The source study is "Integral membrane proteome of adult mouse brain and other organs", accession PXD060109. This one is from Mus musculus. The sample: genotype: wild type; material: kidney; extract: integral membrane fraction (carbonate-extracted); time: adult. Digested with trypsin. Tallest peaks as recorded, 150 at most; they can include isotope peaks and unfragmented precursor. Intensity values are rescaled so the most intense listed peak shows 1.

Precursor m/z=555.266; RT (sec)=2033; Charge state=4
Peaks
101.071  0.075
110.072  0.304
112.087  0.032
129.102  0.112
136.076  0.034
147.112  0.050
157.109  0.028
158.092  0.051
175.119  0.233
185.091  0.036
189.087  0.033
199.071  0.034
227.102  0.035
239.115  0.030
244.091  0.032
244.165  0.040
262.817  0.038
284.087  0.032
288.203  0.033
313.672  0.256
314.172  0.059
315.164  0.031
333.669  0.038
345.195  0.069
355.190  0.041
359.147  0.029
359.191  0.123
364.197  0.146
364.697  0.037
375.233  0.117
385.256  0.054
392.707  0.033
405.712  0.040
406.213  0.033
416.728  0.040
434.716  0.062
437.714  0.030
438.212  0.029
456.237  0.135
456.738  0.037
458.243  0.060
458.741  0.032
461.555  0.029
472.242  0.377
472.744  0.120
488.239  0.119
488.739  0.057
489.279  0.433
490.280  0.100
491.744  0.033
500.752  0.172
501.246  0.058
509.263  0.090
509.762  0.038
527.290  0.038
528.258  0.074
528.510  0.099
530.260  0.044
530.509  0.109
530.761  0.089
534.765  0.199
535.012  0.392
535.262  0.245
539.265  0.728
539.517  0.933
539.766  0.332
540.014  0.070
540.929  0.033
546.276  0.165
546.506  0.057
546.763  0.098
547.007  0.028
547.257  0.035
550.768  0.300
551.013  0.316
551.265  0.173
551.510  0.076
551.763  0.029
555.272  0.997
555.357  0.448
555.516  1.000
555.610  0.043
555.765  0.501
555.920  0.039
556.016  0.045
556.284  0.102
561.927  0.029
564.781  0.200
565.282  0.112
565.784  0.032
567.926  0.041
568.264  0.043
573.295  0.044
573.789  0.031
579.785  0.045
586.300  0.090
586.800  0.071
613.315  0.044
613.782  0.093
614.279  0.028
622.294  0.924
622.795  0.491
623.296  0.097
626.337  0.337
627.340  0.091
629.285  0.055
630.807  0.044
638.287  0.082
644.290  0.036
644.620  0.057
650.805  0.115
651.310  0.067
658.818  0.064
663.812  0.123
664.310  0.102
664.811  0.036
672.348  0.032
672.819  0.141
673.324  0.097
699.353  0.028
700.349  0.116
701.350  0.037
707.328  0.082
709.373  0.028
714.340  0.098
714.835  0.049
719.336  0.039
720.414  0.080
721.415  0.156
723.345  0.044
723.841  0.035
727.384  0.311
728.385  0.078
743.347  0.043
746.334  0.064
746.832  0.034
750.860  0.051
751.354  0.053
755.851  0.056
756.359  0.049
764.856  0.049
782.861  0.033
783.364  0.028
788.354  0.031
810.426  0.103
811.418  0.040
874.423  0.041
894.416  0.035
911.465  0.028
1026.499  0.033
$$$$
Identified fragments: y1 = 175.119, y2 = 288.203, y3 = 375.233, y4 = 489.279, y5 = 626.337, y5²⁺ = 313.672, y6 = 727.384, y6²⁺ = 364.197, y7 = 874.423, y7²⁺ = 437.714, y8²⁺ = 488.239, y11²⁺ = 638.287, b2²⁺ = 157.109, b6²⁺ = 359.191, b8²⁺ = 472.242, b8³⁺ = 315.164, b9²⁺ = 500.752, b10²⁺ = 564.781, b11²⁺ = 622.294, b12²⁺ = 672.819, b13²⁺ = 746.334, b17³⁺ = 644.290, y1-NH3 = 158.092, y6-H2O = 709.373, y6-H2O²⁺ = 355.190, y7-CH4SO = 810.426, y7-CH4SO²⁺ = 405.712, y8-CH4SO = 911.465, y8-CH4SO²⁺ = 456.237, y9-CH4SO = 1026.499, y11-H2O²⁺ = 629.285, b5-NH3 = 613.315, b6-NH3 = 700.349, b9-H2O²⁺ = 491.744, b11-NH3²⁺ = 613.782, b12-H2O²⁺ = 663.812, b14-NH3²⁺ = 788.354, prec-CH4SO⁴⁺ = 539.265, prec-H2O⁴⁺ = 550.768, prec-NH3⁴⁺ = 551.013, int. SP = 185.091, int. PE = 227.102, int. TH = 239.115, int. QD = 244.091, imm Q = 101.071, imm H = 110.072, imm R-NH3 = 112.087, imm Y = 136.076, y5²⁺ iso1 = 314.172, y6²⁺ iso1 = 364.697, y7-CH4SO²⁺ iso1 = 406.213, y7²⁺ iso1 = 438.212, y8-CH4SO²⁺ iso1 = 456.738, b8²⁺ iso1 = 472.744, y8²⁺ iso1 = 488.739, y4 iso1 = 490.280, prec-CH4SO⁴⁺ iso1 = 539.517, prec-CH4SO⁴⁺ iso2 = 539.766, prec-CH4SO⁴⁺ iso3 = 540.014, prec-NH3⁴⁺ iso1 = 551.265, b10²⁺ iso1 = 565.282, b10²⁺ iso2 = 565.784, b11-NH3²⁺ iso1 = 614.279, b11²⁺ iso1 = 622.795, b11²⁺ iso2 = 623.296, y5 iso1 = 627.340, b17³⁺ iso1 = 644.620, b12-H2O²⁺ iso1 = 664.310, b12-H2O²⁺ iso2 = 664.811, b12²⁺ iso1 = 673.324, b6-NH3 iso1 = 701.350, y6 iso1 = 728.385, b13²⁺ iso1 = 746.832
Candidates:
#1 RRPYGSPEGQDTM[+15.9949]THNSLR (very strong, 99%)
Calculated monoisotopic mass: 2217.0345 Da
Matched intensity: 57%
Cleavages seen: 13 of 18
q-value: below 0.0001
Protein's organism: Mus musculus
Measured neutral mass: 2217.035 Da
Order taken from the database: P3-S6, P7-E8